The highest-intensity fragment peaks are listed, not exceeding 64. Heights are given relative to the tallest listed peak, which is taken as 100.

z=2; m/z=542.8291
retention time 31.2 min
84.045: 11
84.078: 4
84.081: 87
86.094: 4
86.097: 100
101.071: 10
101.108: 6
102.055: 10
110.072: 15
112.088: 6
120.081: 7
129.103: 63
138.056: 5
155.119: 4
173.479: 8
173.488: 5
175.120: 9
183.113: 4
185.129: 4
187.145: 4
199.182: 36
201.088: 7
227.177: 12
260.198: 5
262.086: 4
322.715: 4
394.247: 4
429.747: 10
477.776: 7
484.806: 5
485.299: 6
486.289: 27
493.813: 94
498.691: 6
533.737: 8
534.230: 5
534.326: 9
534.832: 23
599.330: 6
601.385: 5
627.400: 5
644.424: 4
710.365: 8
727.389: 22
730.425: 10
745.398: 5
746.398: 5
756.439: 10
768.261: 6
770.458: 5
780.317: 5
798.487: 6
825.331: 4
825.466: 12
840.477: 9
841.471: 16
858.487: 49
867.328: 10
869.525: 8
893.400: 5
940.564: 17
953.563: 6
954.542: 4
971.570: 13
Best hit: LLQERANKL
Assignment confidence: strong, 85%
Could also be: ILQERANKL, very weak, 15%
The sequence fits with Ile and with Leu.
Modified residues: none | Molecular formula: C47H85N15O14 | Precursor error: +3.3 ppm | Precursor neutral mass: 1083.644 Da | Order not shown by the fragments: R5-N7
Identified fragments (first sequence): 86.097 L/I immonium, 84.081 K-NH3 immonium, 858.487 y7, 199.182 a2, 486.289 y8^2, 971.570 y8, 825.466 b7, 227.177 b2, 84.045 E-H2O immonium, 102.055 E immonium, 429.747 y7^2, 730.425 y6, 101.071 Q immonium, 840.477 y7-H2O, 477.776 y8-NH3^2, 112.088 R-NH3 immonium, 101.108 K immonium, 953.563 b8, 260.198 y2, 601.385 y5, 954.542 y8-NH3

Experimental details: The sample originates from Homo sapiens. Recorded for this sample: run type: fraction series; strain: SK-N-MC expressing HLA-A*02:01; material: cells; health: Ewing sarcoma; treatment: interferon gamma; dose: 100 IU/mL; time: 24 h; extract: HLA class I peptides (bb7.2 immunoprecipitation); fraction: 4. Sample preparation did not include digestion with a protease. The instrument in this experiment was Orbitrap Fusion; ions were fragmented by HCD.